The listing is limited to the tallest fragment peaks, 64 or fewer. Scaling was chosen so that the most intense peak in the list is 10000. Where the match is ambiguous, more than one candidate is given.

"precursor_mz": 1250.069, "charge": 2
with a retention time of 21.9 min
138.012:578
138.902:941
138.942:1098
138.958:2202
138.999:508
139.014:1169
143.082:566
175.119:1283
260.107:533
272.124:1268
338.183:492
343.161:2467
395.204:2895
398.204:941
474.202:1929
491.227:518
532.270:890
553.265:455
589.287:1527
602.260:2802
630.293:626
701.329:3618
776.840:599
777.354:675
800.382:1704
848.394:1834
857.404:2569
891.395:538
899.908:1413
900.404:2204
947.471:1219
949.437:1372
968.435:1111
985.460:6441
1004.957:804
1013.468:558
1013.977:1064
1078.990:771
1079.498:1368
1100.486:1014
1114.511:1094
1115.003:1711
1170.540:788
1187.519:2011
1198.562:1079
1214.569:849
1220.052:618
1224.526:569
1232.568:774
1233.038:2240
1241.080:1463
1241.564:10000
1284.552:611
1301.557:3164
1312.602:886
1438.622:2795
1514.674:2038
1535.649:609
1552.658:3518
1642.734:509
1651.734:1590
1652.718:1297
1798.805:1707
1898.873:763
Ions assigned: 175.119 [y1 +R], 338.183 [y2 +Y], 395.204 [y3 +G], 532.270 [y4 +H], 589.287 [y5 +G], 800.382 [y7 +PN], 857.404 [y8 +G], 985.460 [y9 +Q], 1100.486 [y10 +D], 1187.519 [y11 +S], 1301.557 [y12 +N], 1438.622 [y13 +H], 1552.658 [y14 +N], 776.840 [y14++], 1651.734 [y15 +V], 1798.805 [y16 +F], 899.908 [y16++], 949.437 [y17++ +V], 1013.468 [y18++ +Q], 1078.990 [y19++ +M], 1114.511 [y20++ +A], 143.082 [b2 +AA], 272.124 [b3 +E], 343.161 [b4 +A], 474.202 [b5 +M], 602.260 [b6 +Q], 701.329 [b7 +V], 848.394 [b8 +F], 947.471 [b9 +V], 1198.562 [b11 +NH], 1312.602 [b12 +N], 1514.674 [b14 +SD], 1642.734 [b15 +Q], 968.435 [y9-NH3], 1284.552 [y12-NH3], 1535.649 [y14-NH3], 891.395 [y16-NH3++], 1004.957 [y18-NH3++], 1241.564 [parent-NH3++], 260.107 [internal-MQ], 900.404 [y16++ isotope], 1013.977 [y18++ isotope], 1079.498 [y19++ isotope], 1115.003 [y20++ isotope]
Likeliest peptide: AAEAMQVFVNHNSDQGPNGHGYR
Match confidence: 99%
Modified residues: none; Chemical formula: C105H155N35O35S; Share of listed intensity explained: 81%; Bond coverage: 20 of 22; Taxon: Akkermansia muciniphila; Residues whose order the peaks leave open: P17-N18

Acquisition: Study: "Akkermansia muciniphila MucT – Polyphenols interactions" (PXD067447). The material is from Akkermansia muciniphila ATCC BAA-835. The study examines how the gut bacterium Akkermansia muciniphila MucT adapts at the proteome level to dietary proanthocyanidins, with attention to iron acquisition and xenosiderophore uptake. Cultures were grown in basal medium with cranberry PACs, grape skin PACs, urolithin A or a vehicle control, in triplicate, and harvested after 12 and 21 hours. Sample conditions: strain: MucT (ATCC BAA-835); material: cells; medium: basal medium; treatment: vehicle control; time: 21 h. Digestion: trypsin. Spectra were acquired by HCD fragmentation; the instrument was Orbitrap Exploris 480.